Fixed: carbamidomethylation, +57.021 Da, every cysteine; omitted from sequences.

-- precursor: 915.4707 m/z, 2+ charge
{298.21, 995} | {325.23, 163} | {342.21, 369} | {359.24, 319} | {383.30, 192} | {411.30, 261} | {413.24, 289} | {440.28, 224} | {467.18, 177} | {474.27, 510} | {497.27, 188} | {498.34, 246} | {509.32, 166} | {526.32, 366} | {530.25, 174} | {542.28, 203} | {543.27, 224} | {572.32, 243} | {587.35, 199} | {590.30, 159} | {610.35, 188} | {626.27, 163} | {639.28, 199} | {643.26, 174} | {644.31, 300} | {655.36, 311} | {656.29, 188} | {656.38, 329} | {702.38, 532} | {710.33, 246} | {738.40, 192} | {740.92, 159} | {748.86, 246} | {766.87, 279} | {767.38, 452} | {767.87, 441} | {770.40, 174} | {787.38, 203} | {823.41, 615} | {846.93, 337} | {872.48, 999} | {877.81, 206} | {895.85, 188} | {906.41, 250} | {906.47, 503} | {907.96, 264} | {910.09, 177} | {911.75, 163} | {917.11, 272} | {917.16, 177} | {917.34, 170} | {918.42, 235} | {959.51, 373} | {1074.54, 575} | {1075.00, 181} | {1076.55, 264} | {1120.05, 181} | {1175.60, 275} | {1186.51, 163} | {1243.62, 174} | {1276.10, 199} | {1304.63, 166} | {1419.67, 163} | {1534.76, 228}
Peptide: LAILDETDSGLDIDALR (confidence 70%); else IAILDETDSGLDIDALR (confidence 25%)
The sequence fits with Ile and with Leu.
Precursor neutral mass: 1828.927 Da
Fragment annotation for the leading candidate: 872.48 -> y8 | 298.21 -> b3 | 823.41 -> y15++ | 1074.54 -> y10 | 702.38 -> y6 | 474.27 -> y4 | 906.47 -> prec-H2O++ | 767.38 -> y14++ M+1 | 959.51 -> y9 | 526.32 -> b5 | 359.24 -> y3 | 655.36 -> b6 | 644.31 -> y12-NH3++ | 413.24 -> int(AILD) | 766.87 -> y14++ | 1175.60 -> y11 | 411.30 -> b4 | 710.33 -> y13++ | 587.35 -> y5 | 383.30 -> a4 | 738.40 -> b7-H2O | 1243.62 -> b12 | 1304.63 -> y12 | 1419.67 -> y13

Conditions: Species of origin: Flavobacterium sp. F52. The sample: strain: DSM2064 (UW101); material: whole cells; medium: minimal A medium with xyloglucan. Digestion enzyme: trypsin. The mass spectrometer used for acquisition was Orbitrap Fusion.